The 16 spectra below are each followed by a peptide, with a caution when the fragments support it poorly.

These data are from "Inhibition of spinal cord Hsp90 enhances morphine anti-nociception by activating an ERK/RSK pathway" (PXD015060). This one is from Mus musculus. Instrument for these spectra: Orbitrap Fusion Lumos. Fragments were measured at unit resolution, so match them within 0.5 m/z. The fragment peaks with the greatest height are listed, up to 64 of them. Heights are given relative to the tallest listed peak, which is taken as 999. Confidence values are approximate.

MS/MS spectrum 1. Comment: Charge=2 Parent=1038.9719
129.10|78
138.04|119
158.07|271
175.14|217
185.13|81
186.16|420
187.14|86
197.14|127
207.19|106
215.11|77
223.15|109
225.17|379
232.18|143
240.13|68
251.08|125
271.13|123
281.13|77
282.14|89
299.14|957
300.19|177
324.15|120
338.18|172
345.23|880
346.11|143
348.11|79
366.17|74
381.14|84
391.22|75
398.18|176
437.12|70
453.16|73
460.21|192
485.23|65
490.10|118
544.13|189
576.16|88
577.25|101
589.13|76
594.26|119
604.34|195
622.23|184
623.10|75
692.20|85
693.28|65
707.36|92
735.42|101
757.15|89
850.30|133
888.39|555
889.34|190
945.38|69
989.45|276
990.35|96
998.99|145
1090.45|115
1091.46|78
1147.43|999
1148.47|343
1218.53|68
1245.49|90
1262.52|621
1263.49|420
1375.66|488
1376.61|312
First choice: NALVS[Phospho]HLDGTTPVCEDIGR
Estimated probability: 99%
Other candidates: n/a
Monoisotopic mass: 2075.9347 Da
Residues whose order the peaks leave open: N1-A2, P12-V13
Peak labels: 175.14 y1 | 232.18 y2 | 345.23 y3 | 460.21 y4 | 589.13 y5 | 692.20 y6 | 888.39 y8 | 989.45 y9 | 1090.45 y10 | 1147.43 y11 | 1262.52 y12 | 1375.66 y13 | 757.15 y14++ | 186.16 b2 | 299.14 b3 | 398.18 b4 | 215.11 y2-NH3 | 1245.49 y12-NH3 | 281.13 b3-H2O | 282.14 b3-NH3 | 381.14 b4-NH3 | 604.34 b6-H3PO4 | 485.23 b9-H2O++ | 271.13 a3 | 158.07 a2 or y1-NH3 | 990.35 y9 13C | 1148.47 y11 13C | 1263.49 y12 13C | 1376.61 y13 13C

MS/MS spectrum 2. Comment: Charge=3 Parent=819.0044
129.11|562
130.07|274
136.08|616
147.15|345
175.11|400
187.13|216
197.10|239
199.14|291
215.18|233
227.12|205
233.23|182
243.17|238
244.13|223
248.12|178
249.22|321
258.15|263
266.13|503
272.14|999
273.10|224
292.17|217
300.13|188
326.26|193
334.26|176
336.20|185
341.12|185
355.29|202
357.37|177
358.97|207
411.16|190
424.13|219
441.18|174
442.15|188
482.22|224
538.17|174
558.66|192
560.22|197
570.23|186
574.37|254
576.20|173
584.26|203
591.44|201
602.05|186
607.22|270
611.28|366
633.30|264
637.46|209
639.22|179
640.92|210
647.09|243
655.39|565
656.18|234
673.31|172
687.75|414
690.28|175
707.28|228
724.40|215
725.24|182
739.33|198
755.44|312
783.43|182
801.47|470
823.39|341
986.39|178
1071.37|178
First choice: TDHGAEIVYKS[Phospho]PVVS[Phospho]GDTS[Phospho]PR
Estimated probability: 70%
Other candidates: TDHGAEIVYKS[Phospho]PVVS[Phospho]GDT[Phospho]SPR, 10%; TDHGAEIVYKS[Phospho]PVVSGDT[Phospho]S[Phospho]PR, 10%
Peak labels for the leading candidate: 175.11 y1 | 272.14 y2 | 655.39 y5 | 411.16 b4 | 482.22 b5 | 611.28 b6 | 724.40 b7 | 823.39 b8 | 986.39 b9 | 739.33 b13++ | 341.12 y3-H3PO4 | 442.15 y4-H3PO4 | 640.92 b12-H3PO4++ | 690.28 b12++ or b13-H3PO4++ | 136.08 immonium Y

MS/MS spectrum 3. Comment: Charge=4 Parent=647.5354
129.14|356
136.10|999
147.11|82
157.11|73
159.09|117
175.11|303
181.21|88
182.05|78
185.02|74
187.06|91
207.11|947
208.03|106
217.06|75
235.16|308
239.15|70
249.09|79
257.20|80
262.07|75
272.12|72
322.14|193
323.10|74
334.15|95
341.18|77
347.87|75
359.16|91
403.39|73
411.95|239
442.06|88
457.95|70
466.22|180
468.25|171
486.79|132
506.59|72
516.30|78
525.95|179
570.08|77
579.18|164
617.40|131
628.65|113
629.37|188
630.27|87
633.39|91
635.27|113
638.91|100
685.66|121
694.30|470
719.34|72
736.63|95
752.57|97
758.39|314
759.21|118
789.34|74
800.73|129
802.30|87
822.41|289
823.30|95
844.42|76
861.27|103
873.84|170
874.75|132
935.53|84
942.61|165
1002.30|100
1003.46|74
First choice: no reliable match

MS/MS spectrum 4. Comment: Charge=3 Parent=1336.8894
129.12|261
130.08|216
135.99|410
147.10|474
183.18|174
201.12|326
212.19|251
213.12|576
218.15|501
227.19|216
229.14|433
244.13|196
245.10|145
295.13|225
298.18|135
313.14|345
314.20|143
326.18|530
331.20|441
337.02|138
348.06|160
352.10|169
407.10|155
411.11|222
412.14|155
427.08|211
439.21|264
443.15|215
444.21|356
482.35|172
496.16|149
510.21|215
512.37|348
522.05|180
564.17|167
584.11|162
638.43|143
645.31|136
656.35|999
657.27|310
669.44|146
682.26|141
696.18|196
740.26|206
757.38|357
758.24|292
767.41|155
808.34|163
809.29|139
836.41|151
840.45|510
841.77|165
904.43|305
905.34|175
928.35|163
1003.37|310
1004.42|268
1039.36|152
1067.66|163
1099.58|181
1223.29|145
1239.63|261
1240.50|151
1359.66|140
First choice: unknown

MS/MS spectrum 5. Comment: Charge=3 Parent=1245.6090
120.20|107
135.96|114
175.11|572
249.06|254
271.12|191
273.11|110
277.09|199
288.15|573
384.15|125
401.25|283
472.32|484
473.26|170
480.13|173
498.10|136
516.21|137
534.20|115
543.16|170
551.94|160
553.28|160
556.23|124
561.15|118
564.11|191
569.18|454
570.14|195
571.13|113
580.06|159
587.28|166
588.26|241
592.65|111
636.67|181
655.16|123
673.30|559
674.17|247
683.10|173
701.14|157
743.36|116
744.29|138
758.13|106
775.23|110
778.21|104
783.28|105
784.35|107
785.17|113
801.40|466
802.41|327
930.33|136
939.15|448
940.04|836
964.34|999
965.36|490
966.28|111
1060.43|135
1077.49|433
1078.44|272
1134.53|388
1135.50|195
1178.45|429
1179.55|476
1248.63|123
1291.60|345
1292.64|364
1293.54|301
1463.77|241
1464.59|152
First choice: unidentified

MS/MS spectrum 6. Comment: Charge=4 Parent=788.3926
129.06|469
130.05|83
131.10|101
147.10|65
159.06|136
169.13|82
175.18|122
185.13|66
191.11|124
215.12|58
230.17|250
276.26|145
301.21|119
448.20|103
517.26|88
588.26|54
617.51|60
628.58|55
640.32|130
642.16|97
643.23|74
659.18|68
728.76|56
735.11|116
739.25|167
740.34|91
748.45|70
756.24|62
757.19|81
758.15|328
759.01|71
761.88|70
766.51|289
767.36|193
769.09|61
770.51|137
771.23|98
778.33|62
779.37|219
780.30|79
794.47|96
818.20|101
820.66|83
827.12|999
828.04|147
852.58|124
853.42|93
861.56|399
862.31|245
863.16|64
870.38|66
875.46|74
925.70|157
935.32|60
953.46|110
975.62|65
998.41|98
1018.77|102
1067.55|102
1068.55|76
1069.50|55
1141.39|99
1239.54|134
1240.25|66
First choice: SAAAFKPVGSTSVKS[Phospho]PSWQRPNQAAPSTGR
Estimated probability: 85%
Other candidates: SAAAFKPVGSTS[Phospho]VKSPSWQRPNQAAPSTGR, 10%
Monoisotopic mass: 3149.5408 Da
Residues whose order the peaks leave open: S1-A3, K6-T11, S12-S15, P16-S17, Q19-A24, P26-G29
Peak labels for the leading candidate: 175.18 y1 | 517.26 y5 | 588.26 y6 | 642.16 y12++ | 735.11 y13++ | 827.12 y15++ | 1067.55 y19++ | 230.17 b3 | 301.21 b4 | 448.20 b5 | 215.12 y2-NH3 | 770.51 y8-NH3 | 818.20 y15-H2O++ | 861.56 y16-H3PO4++ | 925.70 y17-H3PO4++ | 1018.77 y19-H3PO4++ | 1141.39 y22-H3PO4++ | 756.24 b22-H3PO4+++ | 131.10 a2 | 998.41 y10 or y28+++ | 1239.54 y23++ or y24-H3PO4++

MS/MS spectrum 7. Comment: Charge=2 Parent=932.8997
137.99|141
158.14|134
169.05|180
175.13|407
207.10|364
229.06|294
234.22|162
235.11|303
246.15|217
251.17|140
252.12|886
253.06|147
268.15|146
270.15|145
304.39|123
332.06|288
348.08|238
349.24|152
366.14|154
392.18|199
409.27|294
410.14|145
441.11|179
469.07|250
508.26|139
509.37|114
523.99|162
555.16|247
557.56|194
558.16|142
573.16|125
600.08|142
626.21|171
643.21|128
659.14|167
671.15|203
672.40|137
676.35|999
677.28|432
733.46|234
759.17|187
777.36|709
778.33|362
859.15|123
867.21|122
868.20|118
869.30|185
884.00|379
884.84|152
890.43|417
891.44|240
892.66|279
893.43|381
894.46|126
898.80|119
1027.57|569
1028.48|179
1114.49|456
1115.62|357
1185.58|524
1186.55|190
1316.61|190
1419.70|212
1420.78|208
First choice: HNNCMAS[Phospho]HLTPAVYAR
Estimated probability: 99%
Other candidates: n/a
Monoisotopic mass: 1863.7910 Da
Residues whose order the peaks leave open: H1-N2, P11-A12
Peak labels: 175.13 y1 | 246.15 y2 | 409.27 y3 | 508.26 y4 | 676.35 y6 | 777.36 y7 | 890.43 y8 | 1027.57 y9 | 252.12 b2 | 366.14 b3 | 469.07 b4 | 600.08 b5 | 671.15 b6 | 158.14 y1-NH3 | 229.06 y2-NH3 | 392.18 y3-NH3 | 234.22 b2-H2O | 235.11 b2-NH3 | 348.08 b3-H2O | 441.11 a4 | 643.21 a6 | 884.00 precursor-H3PO4++ | 677.28 y6 13C | 778.33 y7 13C | 891.44 y8 13C | 1028.48 y9 13C

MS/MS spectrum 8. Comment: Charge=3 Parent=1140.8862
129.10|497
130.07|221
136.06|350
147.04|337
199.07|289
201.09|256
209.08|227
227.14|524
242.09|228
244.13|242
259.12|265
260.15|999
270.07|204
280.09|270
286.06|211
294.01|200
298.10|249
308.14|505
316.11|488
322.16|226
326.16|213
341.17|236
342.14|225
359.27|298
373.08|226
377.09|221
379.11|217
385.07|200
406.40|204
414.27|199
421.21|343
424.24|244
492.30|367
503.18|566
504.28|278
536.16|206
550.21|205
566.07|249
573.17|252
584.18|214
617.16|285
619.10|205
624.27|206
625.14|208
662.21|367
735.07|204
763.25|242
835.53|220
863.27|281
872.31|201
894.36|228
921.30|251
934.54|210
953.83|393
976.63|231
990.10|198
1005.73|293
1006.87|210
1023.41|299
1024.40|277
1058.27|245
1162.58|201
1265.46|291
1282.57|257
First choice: none found

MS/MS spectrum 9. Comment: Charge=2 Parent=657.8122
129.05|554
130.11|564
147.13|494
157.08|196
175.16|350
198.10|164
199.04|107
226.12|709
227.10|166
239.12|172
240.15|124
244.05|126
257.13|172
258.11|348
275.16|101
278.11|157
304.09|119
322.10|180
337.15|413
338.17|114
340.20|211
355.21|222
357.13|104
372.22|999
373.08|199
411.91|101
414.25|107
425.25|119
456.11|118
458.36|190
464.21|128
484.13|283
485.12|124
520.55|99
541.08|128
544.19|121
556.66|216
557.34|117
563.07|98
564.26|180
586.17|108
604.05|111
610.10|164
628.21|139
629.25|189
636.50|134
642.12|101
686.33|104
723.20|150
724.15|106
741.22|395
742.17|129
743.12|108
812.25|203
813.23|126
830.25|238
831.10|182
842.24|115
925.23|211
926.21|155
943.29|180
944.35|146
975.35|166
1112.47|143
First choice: QAHT[Phospho]GPSALQPK
Estimated probability: 98%
Other candidates: n/a
Monoisotopic mass: 1313.6129 Da
Residues whose order the peaks leave open: Q1-H3, T4-A8
Peak labels: 147.13 y1 | 244.05 y2 | 372.22 y3 | 337.15 b3 | 830.25 b8 | 943.29 b9 | 129.05 y1-H2O | 130.11 y1-NH3 | 226.12 y2-H2O | 355.21 y3-NH3 | 741.22 b7-H2O | 812.25 b8-H2O | 373.08 y3 13C | 742.17 b7-H2O 13C | 813.23 b8-H2O 13C

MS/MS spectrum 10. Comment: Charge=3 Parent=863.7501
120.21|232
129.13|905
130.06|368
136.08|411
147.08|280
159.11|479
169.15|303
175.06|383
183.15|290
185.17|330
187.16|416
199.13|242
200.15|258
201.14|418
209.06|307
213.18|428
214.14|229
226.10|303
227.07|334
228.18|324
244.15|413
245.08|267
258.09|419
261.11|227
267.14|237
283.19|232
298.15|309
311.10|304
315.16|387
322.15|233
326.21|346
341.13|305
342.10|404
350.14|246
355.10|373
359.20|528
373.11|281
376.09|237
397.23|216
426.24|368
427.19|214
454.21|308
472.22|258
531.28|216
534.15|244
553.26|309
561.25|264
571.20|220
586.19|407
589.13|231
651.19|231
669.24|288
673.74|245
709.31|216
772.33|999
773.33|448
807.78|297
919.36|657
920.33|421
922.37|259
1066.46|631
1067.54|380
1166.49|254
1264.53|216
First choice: unassigned

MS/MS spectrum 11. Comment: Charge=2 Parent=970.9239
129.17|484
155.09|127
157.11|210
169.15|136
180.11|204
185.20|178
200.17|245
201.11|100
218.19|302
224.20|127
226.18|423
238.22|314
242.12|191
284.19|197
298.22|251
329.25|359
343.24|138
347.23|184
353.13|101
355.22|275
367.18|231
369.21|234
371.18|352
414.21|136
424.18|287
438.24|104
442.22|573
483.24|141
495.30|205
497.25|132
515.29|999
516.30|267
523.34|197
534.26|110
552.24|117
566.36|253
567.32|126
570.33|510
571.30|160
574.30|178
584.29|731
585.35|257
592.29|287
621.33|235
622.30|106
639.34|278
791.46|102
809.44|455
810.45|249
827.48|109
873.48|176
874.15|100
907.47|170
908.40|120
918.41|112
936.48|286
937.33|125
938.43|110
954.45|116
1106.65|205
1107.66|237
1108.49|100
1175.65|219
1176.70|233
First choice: SPGEAKS[Phospho]PAEPKS[Phospho]PAEAK
Estimated probability: 99%
Other candidates: n/a
Monoisotopic mass: 1939.8330 Da
Residues whose order the peaks leave open: S1-P2, S7-P8, A9-E10, K12-S13, P14-A15, A17-K18
Peak labels: 218.19 y2 | 347.23 y3 | 515.29 y5 | 810.45 y7 | 907.47 y8 | 1107.66 y10 | 185.20 b2 | 242.12 b3 | 371.18 b4 | 442.22 b5 | 570.33 b6 | 129.17 y1-H2O | 200.17 y2-H2O | 329.25 y3-H2O | 584.29 y6-H3PO4 | 809.44 y8-H3PO4 | 1106.65 y11-H3PO4 | 224.20 b3-H2O | 353.13 b4-H2O | 424.18 b5-H2O | 552.24 b6-H2O | 639.34 b7-H3PO4 | 936.48 b10-H3PO4 | 157.11 a2 | 343.24 a4 | 414.21 a5 | 516.30 y5 13C | 571.30 b6 13C | 585.35 y6-H3PO4 13C | 908.40 y8 13C | 937.33 b10-H3PO4 13C | 1108.49 y10 13C

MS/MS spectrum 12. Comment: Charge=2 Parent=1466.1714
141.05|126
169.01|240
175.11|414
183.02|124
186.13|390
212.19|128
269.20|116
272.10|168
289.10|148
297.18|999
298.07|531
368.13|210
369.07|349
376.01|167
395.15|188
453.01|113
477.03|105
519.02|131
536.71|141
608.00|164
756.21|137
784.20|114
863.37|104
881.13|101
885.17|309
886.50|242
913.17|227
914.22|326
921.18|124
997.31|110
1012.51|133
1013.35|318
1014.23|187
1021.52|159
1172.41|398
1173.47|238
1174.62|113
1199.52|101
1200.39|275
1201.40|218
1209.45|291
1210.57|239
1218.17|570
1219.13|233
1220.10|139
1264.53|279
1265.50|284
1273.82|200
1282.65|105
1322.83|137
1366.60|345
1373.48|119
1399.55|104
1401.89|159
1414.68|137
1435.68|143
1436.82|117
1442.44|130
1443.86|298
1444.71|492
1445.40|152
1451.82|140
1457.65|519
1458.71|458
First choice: unidentified

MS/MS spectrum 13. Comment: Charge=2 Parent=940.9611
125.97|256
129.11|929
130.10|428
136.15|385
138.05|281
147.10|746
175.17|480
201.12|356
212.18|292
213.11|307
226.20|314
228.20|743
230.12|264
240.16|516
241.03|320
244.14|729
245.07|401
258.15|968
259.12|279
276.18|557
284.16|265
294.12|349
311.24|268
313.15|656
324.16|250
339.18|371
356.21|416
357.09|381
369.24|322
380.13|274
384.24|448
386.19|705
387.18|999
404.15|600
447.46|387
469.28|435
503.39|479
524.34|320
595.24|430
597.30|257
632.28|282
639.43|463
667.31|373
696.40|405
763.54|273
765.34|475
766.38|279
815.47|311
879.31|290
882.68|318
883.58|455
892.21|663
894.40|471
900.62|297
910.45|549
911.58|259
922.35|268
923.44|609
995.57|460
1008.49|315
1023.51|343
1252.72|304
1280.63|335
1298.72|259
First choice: RS[Phospho]SAIGIENIQEVQEK
Estimated probability: 65%
Other candidates: RSS[Phospho]AIGIENIQEVQEK, 35%
Peak labels for the leading candidate: 147.10 y1 | 276.18 y2 | 404.15 y3 | 503.39 y4 | 632.28 y5 | 324.16 b2 | 595.24 b5 | 765.34 b7 | 894.40 b8 | 1008.49 b9 | 226.20 b2-H3PO4 | 313.15 b3-H3PO4 | 384.24 b4-H3PO4 | 667.31 b7-H3PO4 | 910.45 b9-H3PO4 | 1023.51 b10-H3PO4 | 1280.63 b12-H3PO4 | 129.11 a1 | 892.21 precursor-H3PO4++ | 766.38 b7 13C | 911.58 b9-H3PO4 13C

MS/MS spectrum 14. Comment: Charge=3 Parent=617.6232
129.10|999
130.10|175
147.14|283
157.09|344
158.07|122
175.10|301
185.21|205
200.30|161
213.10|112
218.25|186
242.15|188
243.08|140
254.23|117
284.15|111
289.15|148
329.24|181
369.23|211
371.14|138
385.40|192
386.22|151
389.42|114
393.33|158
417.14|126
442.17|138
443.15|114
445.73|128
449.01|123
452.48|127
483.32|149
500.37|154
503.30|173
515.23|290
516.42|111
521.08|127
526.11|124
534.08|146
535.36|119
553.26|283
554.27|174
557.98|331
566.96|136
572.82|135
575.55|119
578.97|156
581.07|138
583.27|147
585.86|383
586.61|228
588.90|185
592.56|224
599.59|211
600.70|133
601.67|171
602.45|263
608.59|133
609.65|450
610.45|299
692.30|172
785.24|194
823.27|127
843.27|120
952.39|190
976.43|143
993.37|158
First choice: SPGEAKS[Phospho]PSEAKSPAEAK
Estimated probability: 85%
Other candidates: SPGEAKSPSEAKS[Phospho]PAEAK, 5%
Monoisotopic mass: 1849.8459 Da
Residues whose order the peaks leave open: S1-P2, K6-S7, P8-E10, A11-K12, P14-E16
Peak labels for the leading candidate: 147.14 y1 | 218.25 y2 | 515.23 y5 | 602.45 y6 | 557.98 y11++ | 185.21 b2 | 242.15 b3 | 371.14 b4 | 442.17 b5 | 526.11 b10++ | 129.10 y1-H2O | 329.24 y3-H2O | 592.56 y12-H3PO4++ | 157.09 a2 | 516.42 y5 13C

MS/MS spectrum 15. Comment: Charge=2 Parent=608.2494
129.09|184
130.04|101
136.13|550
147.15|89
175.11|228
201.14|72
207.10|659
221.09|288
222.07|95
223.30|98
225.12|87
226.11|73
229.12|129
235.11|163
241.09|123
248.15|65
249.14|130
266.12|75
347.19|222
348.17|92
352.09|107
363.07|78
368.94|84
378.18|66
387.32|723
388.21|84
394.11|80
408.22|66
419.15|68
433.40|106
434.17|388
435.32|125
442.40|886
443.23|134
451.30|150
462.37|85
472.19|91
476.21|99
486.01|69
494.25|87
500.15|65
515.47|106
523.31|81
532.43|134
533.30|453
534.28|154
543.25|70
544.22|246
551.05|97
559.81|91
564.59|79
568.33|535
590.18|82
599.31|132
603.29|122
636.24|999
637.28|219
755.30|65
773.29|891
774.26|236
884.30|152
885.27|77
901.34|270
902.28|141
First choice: AY[Phospho]QHCVSTAR
Estimated probability: 90%
Other candidates: n/a
Monoisotopic mass: 1214.4904 Da
Residues whose order the peaks leave open: A1-Y2, T8-A9
Peak labels: 175.11 y1 | 347.19 y3 | 434.17 y4 | 533.30 y5 | 636.24 y6 | 773.29 y7 | 387.32 y7++ | 901.34 y8 | 451.30 y8++ | 229.12 y2-NH3 | 755.30 y7-H2O | 378.18 y7-H2O++ | 599.31 precursor-H2O++ | 435.32 y4 13C | 534.28 y5 13C | 637.28 y6 13C | 774.26 y7 13C | 902.28 y8 13C

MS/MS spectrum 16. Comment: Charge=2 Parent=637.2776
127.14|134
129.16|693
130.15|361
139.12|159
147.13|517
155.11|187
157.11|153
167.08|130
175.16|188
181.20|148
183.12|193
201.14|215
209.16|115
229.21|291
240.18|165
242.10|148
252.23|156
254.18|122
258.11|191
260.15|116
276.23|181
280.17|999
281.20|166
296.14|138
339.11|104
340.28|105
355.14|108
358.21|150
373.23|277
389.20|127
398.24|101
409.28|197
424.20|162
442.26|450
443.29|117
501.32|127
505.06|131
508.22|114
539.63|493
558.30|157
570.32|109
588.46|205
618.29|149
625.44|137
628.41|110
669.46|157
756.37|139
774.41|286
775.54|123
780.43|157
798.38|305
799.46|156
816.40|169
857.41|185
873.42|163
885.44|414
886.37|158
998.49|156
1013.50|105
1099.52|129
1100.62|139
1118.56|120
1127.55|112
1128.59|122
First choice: S[Phospho]PIEVKS[Phospho]PEK
Estimated probability: 99%
Other candidates: n/a
Monoisotopic mass: 1272.5404 Da
Residues whose order the peaks leave open: S1-S7
Peak labels: 147.13 y1 | 276.23 y2 | 373.23 y3 | 998.49 b8 | 1127.55 b9 | 129.16 y1-H2O | 258.11 y2-H2O | 355.14 y3-H2O | 442.26 y4-H3PO4 | 570.32 y5-H3PO4 | 669.46 y6-H3PO4 | 798.38 y7-H3PO4 | 167.08 b2-H3PO4 | 280.17 b3-H3PO4 | 409.28 b4-H3PO4 | 508.22 b5-H3PO4 | 628.41 precursor-H2O++ | 443.29 y4-H3PO4 13C | 799.46 y7-H3PO4 13C